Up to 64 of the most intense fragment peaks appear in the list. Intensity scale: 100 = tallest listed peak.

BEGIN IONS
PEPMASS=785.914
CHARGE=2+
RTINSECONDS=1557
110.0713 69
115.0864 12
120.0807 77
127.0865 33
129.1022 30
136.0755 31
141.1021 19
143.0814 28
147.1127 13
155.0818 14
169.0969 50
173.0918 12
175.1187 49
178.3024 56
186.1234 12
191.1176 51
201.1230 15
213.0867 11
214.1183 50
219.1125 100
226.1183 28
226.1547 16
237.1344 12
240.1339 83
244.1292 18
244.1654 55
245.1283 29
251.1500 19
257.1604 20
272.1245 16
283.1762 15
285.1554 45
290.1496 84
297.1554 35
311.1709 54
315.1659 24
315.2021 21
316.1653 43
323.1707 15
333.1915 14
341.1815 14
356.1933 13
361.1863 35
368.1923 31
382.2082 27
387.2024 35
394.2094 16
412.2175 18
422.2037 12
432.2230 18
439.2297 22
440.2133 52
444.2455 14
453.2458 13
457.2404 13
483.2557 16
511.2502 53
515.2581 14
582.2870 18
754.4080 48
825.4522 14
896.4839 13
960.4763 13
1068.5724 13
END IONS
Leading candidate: FAAAAATAAAPAAAEAPK
Conf.: 0.99
PTMs: none | Chemical formula: C70H111N19O22 | Explained intensity: 54% | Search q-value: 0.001 | Protein match: 60S acidic ribosomal protein P0 (O3P69_020150, A0AAW0TK62) | Protein positions: 275-292 | Species: Scylla paramamosain | Observed mass: 1569.813 Da
Annotation: {"147.1127": "y1", "244.1654": "y2", "315.2021": "y3", "444.2455": "y4", "754.4080": "y8", "825.4522": "y9", "896.4839": "y10", "1068.5724": "y12", "219.1125": "b2", "290.1496": "b3", "361.1863": "b4", "432.2230": "b5", "129.1022": "y1-H2O", "226.1547": "y2-H2O", "191.1176": "a2", "333.1915": "a4", "214.1183": "int(AAA)", "226.1183": "int(AAT-H2O)", "240.1339": "int(AAP)", "244.1292": "int(AAT)", "272.1245": "int(AAE)", "285.1554": "int(AAAA)", "311.1709": "int(AAAP)", "315.1659": "int(AAAT)", "440.2133": "int(PAAAE)", "511.2502": "int(PAAAEA)", "120.0807": "Imm-F"}

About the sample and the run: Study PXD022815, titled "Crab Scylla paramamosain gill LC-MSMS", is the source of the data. The sample was taken from Scylla paramamosain. The enzyme used for digestion was trypsin. Spectra were recorded on Orbitrap Fusion Lumos using HCD fragmentation.